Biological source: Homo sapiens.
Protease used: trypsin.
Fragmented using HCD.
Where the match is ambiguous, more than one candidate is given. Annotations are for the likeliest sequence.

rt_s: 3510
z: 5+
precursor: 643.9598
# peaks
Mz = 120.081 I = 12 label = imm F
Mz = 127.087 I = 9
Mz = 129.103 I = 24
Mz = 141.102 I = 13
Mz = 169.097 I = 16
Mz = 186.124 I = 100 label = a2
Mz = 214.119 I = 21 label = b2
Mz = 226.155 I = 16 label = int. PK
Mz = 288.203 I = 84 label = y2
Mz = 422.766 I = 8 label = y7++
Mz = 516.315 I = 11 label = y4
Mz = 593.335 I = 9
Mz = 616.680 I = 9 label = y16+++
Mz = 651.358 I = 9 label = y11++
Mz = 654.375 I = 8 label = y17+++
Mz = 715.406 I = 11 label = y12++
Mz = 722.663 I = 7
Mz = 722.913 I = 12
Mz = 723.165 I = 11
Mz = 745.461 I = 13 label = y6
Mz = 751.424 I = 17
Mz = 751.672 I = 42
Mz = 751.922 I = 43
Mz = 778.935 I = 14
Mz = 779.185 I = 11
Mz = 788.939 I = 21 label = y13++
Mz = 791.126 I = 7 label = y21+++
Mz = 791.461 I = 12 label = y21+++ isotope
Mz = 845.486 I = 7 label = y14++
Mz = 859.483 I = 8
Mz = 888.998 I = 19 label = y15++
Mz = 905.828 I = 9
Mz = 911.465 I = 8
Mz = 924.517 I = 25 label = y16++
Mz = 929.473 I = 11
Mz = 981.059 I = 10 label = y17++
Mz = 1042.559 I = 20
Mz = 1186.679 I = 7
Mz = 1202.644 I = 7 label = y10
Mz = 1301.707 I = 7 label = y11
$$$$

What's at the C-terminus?
Arginine (R)

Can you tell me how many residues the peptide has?
Its length is 29 residues.

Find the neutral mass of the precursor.
With 1.00728 as the proton mass, (m/z − 1.00728) × 5 = 3214.763 Da.

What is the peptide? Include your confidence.
NVDGFSPKPVTLLASLFKVQDDVTKLDLR [confident, 99%]

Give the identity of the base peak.
You are looking at a2 at m/z 186.124, which corresponds to the first 2 residues (NV), charge 1+, minus CO.

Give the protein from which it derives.
CCA tRNA nucleotidyltransferase 1, mitochondrial (TRNT1, Q96Q11), residues 284 to 312.

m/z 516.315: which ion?
The peak at m/z 516.315 is the ion y4, which here means the last 4 residues (LDLR), charge 1+.

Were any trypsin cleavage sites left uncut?
2, C-terminal to K18 and K25.